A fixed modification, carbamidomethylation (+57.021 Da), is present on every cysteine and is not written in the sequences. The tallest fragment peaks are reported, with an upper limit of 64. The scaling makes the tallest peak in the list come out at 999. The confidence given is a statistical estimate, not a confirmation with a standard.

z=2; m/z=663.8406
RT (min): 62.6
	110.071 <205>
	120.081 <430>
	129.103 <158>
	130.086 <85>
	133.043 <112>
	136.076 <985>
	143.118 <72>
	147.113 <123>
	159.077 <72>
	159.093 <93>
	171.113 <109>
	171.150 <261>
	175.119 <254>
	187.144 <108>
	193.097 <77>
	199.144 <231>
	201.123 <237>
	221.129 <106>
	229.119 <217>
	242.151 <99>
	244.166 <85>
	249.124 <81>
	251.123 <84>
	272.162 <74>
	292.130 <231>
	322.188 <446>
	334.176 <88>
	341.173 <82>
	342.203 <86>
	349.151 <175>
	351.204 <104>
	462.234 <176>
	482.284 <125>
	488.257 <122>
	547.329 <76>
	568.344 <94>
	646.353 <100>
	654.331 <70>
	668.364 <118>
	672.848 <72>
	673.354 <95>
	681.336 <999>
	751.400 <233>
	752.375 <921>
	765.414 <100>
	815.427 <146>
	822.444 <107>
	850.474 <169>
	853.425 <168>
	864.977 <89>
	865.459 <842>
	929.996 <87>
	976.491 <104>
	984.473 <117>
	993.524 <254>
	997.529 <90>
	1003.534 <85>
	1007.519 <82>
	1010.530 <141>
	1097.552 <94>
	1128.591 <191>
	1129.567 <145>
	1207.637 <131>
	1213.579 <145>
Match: LGYQLAPFDFR
Chance of being right: 0.90
Alternative assignments: none close
PTMs: none
Theoretical neutral mass: 1325.6768 Da
Explained intensity: 54%
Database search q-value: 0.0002
Stretches of unproven order: L1-G2, P7-D9
Explained peaks:
- y1, 175.119
- y2, 322.188
- y5, 681.336
- y5 2+, 341.173
- y6, 752.375
- y7, 865.459
- y8, 993.524
- b2, 171.113
- b3, 334.176
- b4, 462.234
- b6, 646.353
- y8-NH3, 976.491
- y8-H2O 2+, 488.257
- a2, 143.118
- int. QL, 242.151
- int. YQ, 292.130
- int. GYQ, 349.151
- Imm-F, 120.081
- Imm-Y, 136.076
Looks chimeric with: TGLCSQFEVTALHSLGQGPWGLHR, charge 4, m/z 663.58; its peaks: b2 159.077, b3 272.162, y4 482.284, y5 668.364, y6 765.414, y9 1007.519, y11 1207.637

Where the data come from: Taxon: Scophthalmus maximus. Turbot were injected intraperitoneally with PBS, live Edwardsiella piscicida EIB202, or inactivated EIB202 to test how immune stimulation changes the liver lipid droplet proteome. Liver lipid droplets were isolated 48 hours after injection and analysed by label-free quantitative proteomics. Experimental condition: material: liver lipid droplets; time: 48 hours post-injection; treatment: PBS injection (control). Digestion: trypsin. Instrument = Q Exactive HF; fragmentation = HCD.